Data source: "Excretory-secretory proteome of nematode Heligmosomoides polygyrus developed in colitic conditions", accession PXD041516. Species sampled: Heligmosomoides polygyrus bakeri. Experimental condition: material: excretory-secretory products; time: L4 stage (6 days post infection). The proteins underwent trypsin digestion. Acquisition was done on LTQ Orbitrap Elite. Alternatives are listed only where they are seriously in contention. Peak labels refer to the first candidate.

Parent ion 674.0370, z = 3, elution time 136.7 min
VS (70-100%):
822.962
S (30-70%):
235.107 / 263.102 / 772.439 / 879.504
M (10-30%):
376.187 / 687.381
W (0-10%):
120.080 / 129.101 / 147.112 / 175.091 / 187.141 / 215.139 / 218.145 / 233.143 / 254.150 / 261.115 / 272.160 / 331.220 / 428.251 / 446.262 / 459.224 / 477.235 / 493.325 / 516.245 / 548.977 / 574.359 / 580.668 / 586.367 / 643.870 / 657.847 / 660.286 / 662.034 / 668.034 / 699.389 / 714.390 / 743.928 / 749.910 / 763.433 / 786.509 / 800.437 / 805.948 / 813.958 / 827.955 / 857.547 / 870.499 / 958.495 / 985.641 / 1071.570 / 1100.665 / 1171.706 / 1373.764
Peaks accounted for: y1 +K at 147.112, y4 +DIA at 446.262, y5 +K at 574.359, y7 +VL at 786.509, y8 +A at 857.547, y9 +K at 985.641, y9++ at 493.325, y10 +D at 1100.665, y11 +A at 1171.706, y12++ +D at 643.870, y13 +S at 1373.764, y13++ at 687.381, y14++ +L at 743.928, y15++ +G at 772.439, y16++ +T at 822.962, y16+++ at 548.977, y17++ +L at 879.504, b2 +DF at 263.102, b3 +L at 376.187, b4 +T at 477.235, y1-H2O at 129.101, y4-H2O at 428.251, y15-H2O++ at 763.433, y16-H2O++ at 813.958, y17-H2O++ at 870.499, b4-H2O at 459.224, b5-H2O at 516.245, a2 at 235.107, parent-H2O+++ at 668.034, LT internal at 215.139, LTG-H2O internal at 254.150, LTG internal at 272.160, F immonium at 120.080
Candidate sequences:
#1 DFLTGLSDADKAVLKDIAK (prob. 0.99)
Modifications: none | Chemical formula: C90H150N22O30 | Calculated monoisotopic mass: 2019.0888 Da | Mass error: +0.2 ppm | Backbone bonds with an ion: 14 of 18 | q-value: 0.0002 | Order not shown by the fragments: D1-F2, V13-L14, D16-A18